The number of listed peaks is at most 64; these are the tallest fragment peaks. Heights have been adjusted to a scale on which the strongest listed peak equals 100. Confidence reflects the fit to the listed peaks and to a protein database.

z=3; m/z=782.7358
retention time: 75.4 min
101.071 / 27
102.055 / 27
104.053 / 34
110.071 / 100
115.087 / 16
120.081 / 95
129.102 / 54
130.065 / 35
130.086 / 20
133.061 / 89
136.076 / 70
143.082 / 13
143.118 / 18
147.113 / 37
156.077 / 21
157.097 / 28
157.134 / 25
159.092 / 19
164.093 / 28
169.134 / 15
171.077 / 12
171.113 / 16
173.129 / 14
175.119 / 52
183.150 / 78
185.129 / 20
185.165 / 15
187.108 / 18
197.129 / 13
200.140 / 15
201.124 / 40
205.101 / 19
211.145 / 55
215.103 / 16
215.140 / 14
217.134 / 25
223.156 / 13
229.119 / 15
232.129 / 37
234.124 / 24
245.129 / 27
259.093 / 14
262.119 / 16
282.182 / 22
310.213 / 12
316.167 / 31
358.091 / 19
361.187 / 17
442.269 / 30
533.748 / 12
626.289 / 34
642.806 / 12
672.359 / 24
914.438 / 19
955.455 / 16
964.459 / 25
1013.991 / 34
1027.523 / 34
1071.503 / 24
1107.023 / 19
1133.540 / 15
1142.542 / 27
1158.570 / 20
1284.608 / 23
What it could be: {"NFVLSHTDLMGSVSTPFAPIVN": "90%"}
Modified residues: none
Formula: C106H164N26O32S
Theoretical neutral mass: 2345.1726 Da
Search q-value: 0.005
Stretches of unproven order: N1-F2, L4-D8, G11-A18, P19-I20
Peaks accounted for:
104.053  M immonium
110.071  H immonium
120.081  F immonium
133.061  y1
215.103  y2-NH3
232.129  y2
234.124  a2
262.119  b2
282.182  API internal
310.213  PIV internal
316.167  PFA internal
361.187  b3
442.269  y4
642.806  b12-H2O²⁺
914.438  b8
1027.523  b9
1158.570  b10
1284.608  b12-H2O

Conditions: Proteins were subjected to digestion with trypsin. Fragmentation method: HCD.